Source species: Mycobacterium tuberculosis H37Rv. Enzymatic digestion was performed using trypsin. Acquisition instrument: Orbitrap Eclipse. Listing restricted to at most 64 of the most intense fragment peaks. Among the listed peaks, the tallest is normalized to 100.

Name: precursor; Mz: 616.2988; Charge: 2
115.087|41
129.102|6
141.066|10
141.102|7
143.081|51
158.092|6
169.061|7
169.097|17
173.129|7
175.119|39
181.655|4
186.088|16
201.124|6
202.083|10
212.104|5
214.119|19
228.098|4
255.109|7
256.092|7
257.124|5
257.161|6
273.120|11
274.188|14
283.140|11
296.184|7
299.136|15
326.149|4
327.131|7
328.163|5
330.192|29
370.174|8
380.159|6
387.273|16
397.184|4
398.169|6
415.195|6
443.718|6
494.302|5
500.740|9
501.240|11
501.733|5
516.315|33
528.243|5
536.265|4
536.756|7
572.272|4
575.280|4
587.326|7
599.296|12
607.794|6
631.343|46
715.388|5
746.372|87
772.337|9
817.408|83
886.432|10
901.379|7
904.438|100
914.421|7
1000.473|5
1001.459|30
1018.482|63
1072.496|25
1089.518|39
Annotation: 175.119 y1 +R, 274.188 y2 +V, 387.273 y3 +I, 516.315 y4 +E, 631.343 y5 +D, 746.372 y6 +D, 817.408 y7 +A, 904.438 y8 +S, 1018.482 y9 +N, 1089.518 y10 +A, 143.081 b2 +AA, 214.119 b3 +A, 328.163 b4 +N, 415.195 b5 +S, 158.092 y1-NH3, 257.161 y2-NH3, 886.432 y8-H2O, 443.718 y8-H2O 2+, 1000.473 y9-H2O, 1001.459 y9-NH3, 500.740 y9-H2O 2+, 1072.496 y10-NH3, 572.272 y11-NH3 2+, 397.184 b5-H2O, 398.169 b5-NH3, 115.087 a2, 186.088 internal AN, 202.083 internal NS, 255.109 internal ANS-H2O, 257.124 internal AAN, 273.120 internal ANS, 501.240 y9-H2O 2+ M+1
Sequences that fit:
1) AAANSADDEIVR [0.99]
Elemental formula: C49H82N16O21 | Mass error: -0.8 ppm | Explained intensity: 76% | Backbone bonds with an ion: 10 of 11 | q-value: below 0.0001 | Organism: Mycobacterium tuberculosis | Precursor neutral mass: 1230.583 Da | Residues the ladder does not order: none